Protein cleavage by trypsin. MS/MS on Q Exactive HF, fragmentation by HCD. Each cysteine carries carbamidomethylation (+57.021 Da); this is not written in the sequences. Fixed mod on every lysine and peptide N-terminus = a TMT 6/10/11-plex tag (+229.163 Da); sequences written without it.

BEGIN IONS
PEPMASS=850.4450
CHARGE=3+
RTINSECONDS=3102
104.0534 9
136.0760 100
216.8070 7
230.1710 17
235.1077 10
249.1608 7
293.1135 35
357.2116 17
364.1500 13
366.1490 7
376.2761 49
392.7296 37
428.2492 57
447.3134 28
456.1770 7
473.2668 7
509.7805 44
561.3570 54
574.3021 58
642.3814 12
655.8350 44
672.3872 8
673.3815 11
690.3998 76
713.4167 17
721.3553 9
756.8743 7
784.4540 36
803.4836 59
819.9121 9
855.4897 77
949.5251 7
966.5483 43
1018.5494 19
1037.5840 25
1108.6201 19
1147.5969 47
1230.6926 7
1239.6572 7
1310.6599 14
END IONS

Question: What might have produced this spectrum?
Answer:
1) VNAQAAAYEYMAAYIENAK: 99%

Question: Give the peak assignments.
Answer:
104.0534 → imm M
136.0760 → imm Y
230.1710 → tag ion
235.1077 → AY internal
293.1135 → YE internal
364.1500 → AYE internal
366.1490 → YMA internal
376.2761 → y1
447.3134 → y2
456.1770 → YEY internal
561.3570 → y3
642.3814 → b4
672.3872 → y4-H2O
690.3998 → y4
713.4167 → b5
784.4540 → b6
803.4836 → y5
855.4897 → b7
949.5251 → y6-NH3
966.5483 → y6
1018.5494 → b8
1037.5840 → y7
1108.6201 → y8
1147.5969 → b9
1239.6572 → y9
1310.6599 → b10

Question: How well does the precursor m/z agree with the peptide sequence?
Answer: Theory gives m/z 850.4419; the error is then +3.7 ppm.

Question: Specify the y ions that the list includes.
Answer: y1, y2, y3, y4, y5, y6, y7, y8 and y9.

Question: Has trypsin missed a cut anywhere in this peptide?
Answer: Zero missed sites.